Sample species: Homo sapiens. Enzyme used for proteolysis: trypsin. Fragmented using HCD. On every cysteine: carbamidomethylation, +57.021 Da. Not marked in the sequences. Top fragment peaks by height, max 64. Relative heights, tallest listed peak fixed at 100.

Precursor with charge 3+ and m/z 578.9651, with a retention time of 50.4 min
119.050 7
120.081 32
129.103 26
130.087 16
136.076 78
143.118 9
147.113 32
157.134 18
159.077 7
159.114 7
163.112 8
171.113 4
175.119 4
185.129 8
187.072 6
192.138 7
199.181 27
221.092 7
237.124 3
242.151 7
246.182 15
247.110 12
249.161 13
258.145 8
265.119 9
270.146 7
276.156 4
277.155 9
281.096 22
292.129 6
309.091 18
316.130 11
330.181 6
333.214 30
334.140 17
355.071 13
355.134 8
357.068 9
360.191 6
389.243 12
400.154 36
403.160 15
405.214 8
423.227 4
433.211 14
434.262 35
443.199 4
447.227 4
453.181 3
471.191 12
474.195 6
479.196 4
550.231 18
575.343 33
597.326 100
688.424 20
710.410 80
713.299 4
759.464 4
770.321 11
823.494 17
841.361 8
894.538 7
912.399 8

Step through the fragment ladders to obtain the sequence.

The precursor, m/z 578.9651 with charge state 3+, has neutral mass 1733.873 Da.

y ions: C-terminus first, starting mass water plus a proton (19.018):
y1 147.113: +128.095 = K
y2 246.182: +99.069 = V
y3 333.214: +87.032 = S
y4 434.262: +101.048 = T
y5 597.326: +163.064 = Y
y6 710.410: +113.084 = L/I
y7 823.494: +113.084 = L/I
y8 894.538: +71.044 = A
Intact peptide (MH+) less the final y ion: 840.34 = residues left unassigned

From a start of one proton (1.007), the b ions read from the N-terminal end:
b? 550.231: +549.224 = residues left unassigned
b? 713.299: +163.068 = Y
b? 770.321: +57.022 = G
b? 841.361: +71.040 = A
b? 912.399: +71.038 = A

So far the sequence reads {549.224}YGAALLYTSVK, with masses in place of the unread parts. Mass does not tell L from I, so L stands for either.

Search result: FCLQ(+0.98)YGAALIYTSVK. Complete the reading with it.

549.224 Da is FC(+57.02)LQ(+0.98), whose residues add up to 549.226.
Total: 1733.870 Da calculated, 1733.873 Da from the precursor.

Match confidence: firm
Annotated peaks: 147.11: y1 +K, 246.18: y2 +V, 333.21: y3 +S, 434.26: y4 +T, 597.33: y5 +Y, 710.41: y6 +I, 823.49: y7 +L, 894.54: y8 +A, 550.23: b4, 713.30: b5 +Y, 770.32: b6 +G, 841.36: b7 +A, 912.40: b8 +A, 129.10: y1-H2O, 130.09: y1-NH3, 157.13: int(AL-CO), 185.13: int(AL), 221.09: int(YG), 237.12: int(YT-CO), 247.11: int(YT-H2O), 249.16: int(IY-CO), 265.12: int(YT), 277.16: int(IY), 292.13: int(YGA), 120.08: imm(F), 136.08: imm(Y)